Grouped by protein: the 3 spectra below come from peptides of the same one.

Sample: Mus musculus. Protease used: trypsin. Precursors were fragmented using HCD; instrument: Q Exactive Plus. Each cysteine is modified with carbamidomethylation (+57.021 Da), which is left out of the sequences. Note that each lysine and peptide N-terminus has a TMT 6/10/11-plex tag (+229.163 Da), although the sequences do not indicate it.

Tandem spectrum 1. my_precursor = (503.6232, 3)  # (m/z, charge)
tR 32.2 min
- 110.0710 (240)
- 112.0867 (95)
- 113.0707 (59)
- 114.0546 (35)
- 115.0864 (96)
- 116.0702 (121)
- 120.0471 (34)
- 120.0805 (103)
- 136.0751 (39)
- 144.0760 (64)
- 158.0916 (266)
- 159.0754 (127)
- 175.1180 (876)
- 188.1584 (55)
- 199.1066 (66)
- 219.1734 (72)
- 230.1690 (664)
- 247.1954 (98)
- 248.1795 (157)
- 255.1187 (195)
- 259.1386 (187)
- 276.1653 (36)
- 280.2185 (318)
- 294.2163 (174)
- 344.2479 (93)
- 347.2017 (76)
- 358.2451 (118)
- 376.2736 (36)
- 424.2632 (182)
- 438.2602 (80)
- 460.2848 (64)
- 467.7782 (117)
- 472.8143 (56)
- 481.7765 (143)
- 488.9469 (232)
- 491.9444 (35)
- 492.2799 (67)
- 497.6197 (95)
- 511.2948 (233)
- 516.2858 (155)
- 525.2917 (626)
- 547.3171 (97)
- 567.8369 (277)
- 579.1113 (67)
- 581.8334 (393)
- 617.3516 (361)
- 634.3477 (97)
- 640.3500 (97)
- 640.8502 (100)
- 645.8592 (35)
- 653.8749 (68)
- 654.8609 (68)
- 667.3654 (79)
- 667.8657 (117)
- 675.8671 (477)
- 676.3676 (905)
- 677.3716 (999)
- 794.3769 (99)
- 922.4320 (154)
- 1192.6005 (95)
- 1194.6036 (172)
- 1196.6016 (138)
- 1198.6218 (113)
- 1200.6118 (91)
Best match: KQCSSLATR
How sure: very strong
Lower-ranked matches: none close
Peak annotations:
175.1180 → y1
276.1653 → y2
347.2017 → y3
460.2848 → y4
547.3171 → y5
634.3477 → y6
794.3769 → y7
922.4320 → y8
294.2163 → b1²⁺
358.2451 → b2²⁺
438.2602 → b3²⁺
481.7765 → b4²⁺
525.2917 → b5²⁺
581.8334 → b6²⁺
617.3516 → b7²⁺
158.0916 → y1-NH3
259.1386 → y2-NH3
516.2858 → b5-H2O²⁺
497.6197 → precursor-H2O³⁺
112.0867 → imm R-NH3
230.1690 → tag ion

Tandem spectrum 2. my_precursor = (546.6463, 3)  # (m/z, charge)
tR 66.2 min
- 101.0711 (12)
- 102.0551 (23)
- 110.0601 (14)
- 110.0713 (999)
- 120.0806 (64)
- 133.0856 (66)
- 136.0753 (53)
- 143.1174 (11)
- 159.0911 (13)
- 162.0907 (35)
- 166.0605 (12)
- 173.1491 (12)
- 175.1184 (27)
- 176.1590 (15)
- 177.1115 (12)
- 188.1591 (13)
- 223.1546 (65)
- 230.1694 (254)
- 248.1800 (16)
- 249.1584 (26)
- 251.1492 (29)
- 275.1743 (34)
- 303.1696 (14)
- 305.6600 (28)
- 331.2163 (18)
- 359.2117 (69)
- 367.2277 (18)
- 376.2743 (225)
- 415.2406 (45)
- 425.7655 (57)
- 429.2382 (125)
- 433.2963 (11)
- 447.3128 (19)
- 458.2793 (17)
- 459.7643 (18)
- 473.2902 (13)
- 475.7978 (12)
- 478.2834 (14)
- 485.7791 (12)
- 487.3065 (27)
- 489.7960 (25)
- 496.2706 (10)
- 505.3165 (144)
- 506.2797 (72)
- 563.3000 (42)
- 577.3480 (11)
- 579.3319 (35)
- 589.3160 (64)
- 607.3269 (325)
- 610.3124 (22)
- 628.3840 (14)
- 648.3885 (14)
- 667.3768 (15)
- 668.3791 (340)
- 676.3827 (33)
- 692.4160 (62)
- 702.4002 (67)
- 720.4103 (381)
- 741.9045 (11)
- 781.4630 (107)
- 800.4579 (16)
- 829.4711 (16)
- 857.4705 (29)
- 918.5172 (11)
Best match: EFTLHIYEK
How sure: very strong
Lower-ranked matches: none close
Peak annotations:
376.2743 → y1
505.3165 → y2
668.3791 → y3
781.4630 → y4
918.5172 → y5
459.7643 → y5²⁺
359.2117 → b1
506.2797 → b2
607.3269 → b3
720.4103 → b4
857.4705 → b5
429.2382 → b5²⁺
485.7791 → b6²⁺
487.3065 → y2-H2O
589.3160 → b3-H2O
702.4002 → b4-H2O
331.2163 → a1
478.2834 → a2
579.3319 → a3
692.4160 → a4
829.4711 → a5
223.1546 → internal LH-CO
251.1492 → internal LH
102.0551 → imm E
110.0713 → imm H
120.0806 → imm F
136.0753 → imm Y
230.1694 → tag ion

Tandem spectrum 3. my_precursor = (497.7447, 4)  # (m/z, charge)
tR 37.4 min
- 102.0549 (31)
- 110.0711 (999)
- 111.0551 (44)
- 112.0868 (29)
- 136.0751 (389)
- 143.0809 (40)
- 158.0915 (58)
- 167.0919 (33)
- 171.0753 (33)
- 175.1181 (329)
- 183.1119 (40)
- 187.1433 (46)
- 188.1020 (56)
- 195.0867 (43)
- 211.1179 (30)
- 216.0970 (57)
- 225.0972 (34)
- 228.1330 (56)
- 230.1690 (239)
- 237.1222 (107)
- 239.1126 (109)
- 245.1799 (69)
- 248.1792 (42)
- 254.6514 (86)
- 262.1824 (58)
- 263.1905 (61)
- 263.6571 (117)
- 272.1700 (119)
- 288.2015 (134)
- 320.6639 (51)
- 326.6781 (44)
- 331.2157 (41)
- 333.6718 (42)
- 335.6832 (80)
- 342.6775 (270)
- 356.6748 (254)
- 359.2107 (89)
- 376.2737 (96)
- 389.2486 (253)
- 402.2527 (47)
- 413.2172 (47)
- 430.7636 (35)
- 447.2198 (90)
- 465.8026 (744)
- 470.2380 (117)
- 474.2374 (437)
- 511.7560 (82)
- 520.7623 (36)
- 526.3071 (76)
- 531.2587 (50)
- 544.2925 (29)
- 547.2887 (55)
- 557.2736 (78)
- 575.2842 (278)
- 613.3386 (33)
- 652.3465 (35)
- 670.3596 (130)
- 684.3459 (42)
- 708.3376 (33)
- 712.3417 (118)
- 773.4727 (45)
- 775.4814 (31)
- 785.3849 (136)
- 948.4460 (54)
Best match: EDTHLNTYDGSHTLR
How sure: very strong
Lower-ranked matches: none close
Peak annotations:
175.1181 → y1
288.2015 → y2
389.2486 → y3
526.3071 → y4
263.6571 → y4²⁺
613.3386 → y5
670.3596 → y6
335.6832 → y6²⁺
785.3849 → y7
948.4460 → y8
359.2107 → b1
474.2374 → b2
575.2842 → b3
712.3417 → b4
356.6748 → b4²⁺
413.2172 → b5²⁺
470.2380 → b6²⁺
520.7623 → b7²⁺
158.0915 → y1-NH3
254.6514 → y4-H2O²⁺
652.3465 → y6-H2O
326.6781 → y6-H2O²⁺
557.2736 → b3-H2O
511.7560 → b7-H2O²⁺
331.2157 → a1
547.2887 → a3
684.3459 → a4
188.1020 → internal NT-CO
211.1179 → internal TH-CO
216.0970 → internal NT
225.0972 → internal SH
228.1330 → internal LN
239.1126 → internal TH
102.0549 → imm E
110.0711 → imm H
112.0868 → imm R-NH3
136.0751 → imm Y
230.1690 → tag ion

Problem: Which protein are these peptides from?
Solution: T-lymphocyte surface antigen Ly-9 (Ly9, Q01965).

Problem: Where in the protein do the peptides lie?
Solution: EFTLHIYEK (145-153), EDTHLNTYDGSHTLR (194-208), KQCSSLATR (478-486).

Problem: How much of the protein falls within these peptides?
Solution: 33 of 654 residues (5%).